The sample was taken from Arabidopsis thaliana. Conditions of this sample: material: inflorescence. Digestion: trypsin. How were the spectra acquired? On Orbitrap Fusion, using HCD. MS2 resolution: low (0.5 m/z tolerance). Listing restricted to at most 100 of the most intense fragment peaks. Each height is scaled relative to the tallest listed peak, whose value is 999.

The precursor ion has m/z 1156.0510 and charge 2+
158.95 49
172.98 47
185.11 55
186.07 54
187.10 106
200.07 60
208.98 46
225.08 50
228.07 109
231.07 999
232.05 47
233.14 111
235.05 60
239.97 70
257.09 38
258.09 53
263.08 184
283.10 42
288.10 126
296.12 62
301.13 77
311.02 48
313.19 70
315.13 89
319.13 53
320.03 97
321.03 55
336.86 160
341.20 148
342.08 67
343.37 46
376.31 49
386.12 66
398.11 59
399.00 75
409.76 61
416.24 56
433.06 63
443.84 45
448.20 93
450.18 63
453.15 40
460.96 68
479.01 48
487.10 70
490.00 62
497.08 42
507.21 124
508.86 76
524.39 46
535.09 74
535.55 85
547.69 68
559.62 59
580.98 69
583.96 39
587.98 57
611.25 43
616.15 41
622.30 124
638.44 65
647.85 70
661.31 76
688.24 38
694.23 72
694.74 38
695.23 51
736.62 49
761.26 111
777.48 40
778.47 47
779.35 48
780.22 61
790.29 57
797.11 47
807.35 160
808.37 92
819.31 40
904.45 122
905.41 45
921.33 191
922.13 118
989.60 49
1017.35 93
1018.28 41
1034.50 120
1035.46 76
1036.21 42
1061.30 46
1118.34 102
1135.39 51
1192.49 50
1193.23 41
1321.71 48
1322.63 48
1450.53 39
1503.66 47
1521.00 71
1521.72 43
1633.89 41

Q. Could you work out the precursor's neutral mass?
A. 2310.087 Da, where the mass equals 2 times (m/z − 1.00728).

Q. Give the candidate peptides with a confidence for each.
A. LNIGHSNANITGEQALFDGQPD
Confidence in the match: very strong, 99%

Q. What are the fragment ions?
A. 231.07 y2 | 921.33 b9 | 807.35 b8 | 341.20 b3 | 622.30 b6 | 507.21 a5 | 904.45 b9-NH3 | 1034.50 b10 | 228.07 b2 | 1017.35 b10-NH3 | 808.37 b8 M+1 | 1035.46 b10 M+1 | 313.19 a3 | 200.07 a2 | 790.29 b8-NH3 | 416.24 y4 | 1192.49 b12 | 779.35 a8 | 1321.71 b13 | 1322.63 b13 M+1 | 1503.66 b15-NH3 | 905.41 b9-NH3 M+1 | 1018.28 b10-NH3 M+1 | 1633.89 b16

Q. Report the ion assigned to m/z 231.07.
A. The peak at m/z 231.07 belongs to y2, i.e. the last 2 residues (PD), charge 1+.

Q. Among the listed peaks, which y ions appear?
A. y2 and y4.

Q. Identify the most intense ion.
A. m/z 231.07, ion y2, the last 2 residues (PD), charge 1+.

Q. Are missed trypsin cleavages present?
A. Zero.